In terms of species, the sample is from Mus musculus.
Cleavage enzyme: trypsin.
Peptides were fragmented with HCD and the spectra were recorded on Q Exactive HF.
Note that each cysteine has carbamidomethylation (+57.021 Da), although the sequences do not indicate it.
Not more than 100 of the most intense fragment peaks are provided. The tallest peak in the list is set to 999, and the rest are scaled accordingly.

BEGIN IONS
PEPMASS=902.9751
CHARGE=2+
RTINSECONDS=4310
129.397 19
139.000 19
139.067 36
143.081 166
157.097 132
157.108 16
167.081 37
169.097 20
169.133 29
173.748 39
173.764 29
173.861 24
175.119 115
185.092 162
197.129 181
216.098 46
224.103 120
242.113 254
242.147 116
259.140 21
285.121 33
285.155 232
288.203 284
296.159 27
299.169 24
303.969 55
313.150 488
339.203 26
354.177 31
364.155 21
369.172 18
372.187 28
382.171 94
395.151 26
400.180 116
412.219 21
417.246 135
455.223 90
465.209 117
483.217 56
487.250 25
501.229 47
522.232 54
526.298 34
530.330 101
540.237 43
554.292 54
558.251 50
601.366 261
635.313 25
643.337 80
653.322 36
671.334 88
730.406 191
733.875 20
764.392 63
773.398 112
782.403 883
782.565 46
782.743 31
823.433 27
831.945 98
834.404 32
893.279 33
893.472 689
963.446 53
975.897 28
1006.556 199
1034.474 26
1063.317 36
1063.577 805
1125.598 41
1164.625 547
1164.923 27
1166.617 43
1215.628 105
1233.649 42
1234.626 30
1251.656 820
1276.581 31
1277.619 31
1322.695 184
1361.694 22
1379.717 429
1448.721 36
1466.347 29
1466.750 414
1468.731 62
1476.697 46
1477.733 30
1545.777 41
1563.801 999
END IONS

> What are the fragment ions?
143.08: b2
157.10: int. PS-28
157.11: y1-18
167.08: int. PS-18
169.13: int. VP-28
175.12: y1
185.09: int. PS
197.13: int. VP
216.10: int. SGA
224.10: int. PSG-18
242.11: int. PSG
242.15: b3
288.20: y2
313.15: int. PSGA
339.20: b4
400.18: int. PSGAS
417.25: y3
501.23: int. PSGAST
526.30: a7
530.33: y4
554.29: b7
601.37: y5
730.41: y6
733.88: y14(2+)
773.40: y15-18(2+)
782.40: y15(2+)
831.95: y16(2+)
893.47: y7
1006.56: y8
1063.58: y9
1164.63: y10
1233.65: y11-18
1234.63: y11-17
1251.66: y11
1322.70: y12
1361.69: y13-18
1379.72: y13
1466.75: y14
1545.78: y15-18
1563.80: y15

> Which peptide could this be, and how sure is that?
AAVPSGASTGIYEALELR
Match confidence: 0.99

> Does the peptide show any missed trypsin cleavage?
There are none.

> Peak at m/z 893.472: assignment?
m/z 893.472 is due to y7, that is, the last 7 residues (YEALELR), charge 1+.

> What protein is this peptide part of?
Gamma-enolase (Eno2, P17183), residues 33 to 50 (shared; other genes: 3).

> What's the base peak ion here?
The signal at m/z 1563.801 is annotated y15: the last 15 residues (PSGASTGIYEALELR), charge 1+.